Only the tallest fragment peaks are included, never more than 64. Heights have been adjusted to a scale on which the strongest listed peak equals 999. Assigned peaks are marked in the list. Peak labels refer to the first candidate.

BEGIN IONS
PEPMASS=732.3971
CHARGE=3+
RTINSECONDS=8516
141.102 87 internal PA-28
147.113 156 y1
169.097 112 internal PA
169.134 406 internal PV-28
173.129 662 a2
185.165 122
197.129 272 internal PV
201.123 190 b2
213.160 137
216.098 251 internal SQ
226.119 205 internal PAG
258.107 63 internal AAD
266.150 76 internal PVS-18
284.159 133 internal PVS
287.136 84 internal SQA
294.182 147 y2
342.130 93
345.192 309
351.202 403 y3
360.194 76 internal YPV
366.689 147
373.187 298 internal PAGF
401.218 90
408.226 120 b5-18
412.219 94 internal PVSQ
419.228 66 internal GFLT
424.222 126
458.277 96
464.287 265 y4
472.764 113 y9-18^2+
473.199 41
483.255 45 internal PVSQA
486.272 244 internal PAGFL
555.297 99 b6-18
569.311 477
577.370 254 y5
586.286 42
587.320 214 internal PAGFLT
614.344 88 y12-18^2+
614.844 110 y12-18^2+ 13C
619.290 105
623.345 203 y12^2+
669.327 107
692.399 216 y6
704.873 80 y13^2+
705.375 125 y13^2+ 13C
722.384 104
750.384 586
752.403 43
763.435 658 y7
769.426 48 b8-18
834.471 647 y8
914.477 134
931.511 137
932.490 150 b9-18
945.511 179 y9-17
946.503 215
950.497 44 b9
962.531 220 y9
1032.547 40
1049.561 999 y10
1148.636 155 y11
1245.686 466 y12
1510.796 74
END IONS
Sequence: SLPAGFLTYPVSQAADILGFK
Match confidence: 0.99
Other possibilities: nothing close
Molecular formula: C104H159N23O29; Calculated mass: 2194.1674 Da; Precursor error: +0.9 ppm; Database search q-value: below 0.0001; Residues the ladder does not order: S1-L2, P3-T8

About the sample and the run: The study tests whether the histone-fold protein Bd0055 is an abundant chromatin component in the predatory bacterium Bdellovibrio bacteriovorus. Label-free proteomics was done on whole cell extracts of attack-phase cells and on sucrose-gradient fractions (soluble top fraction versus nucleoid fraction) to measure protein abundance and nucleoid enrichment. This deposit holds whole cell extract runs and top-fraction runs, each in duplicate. Recorded for this sample: organism: Bdellovibrio bacteriovorus; material: cells; extract: whole cell extract; method: Q Exactive, HCD, 120 min gradient. Protein cleavage by trypsin. The spectra were recorded with HCD fragmentation.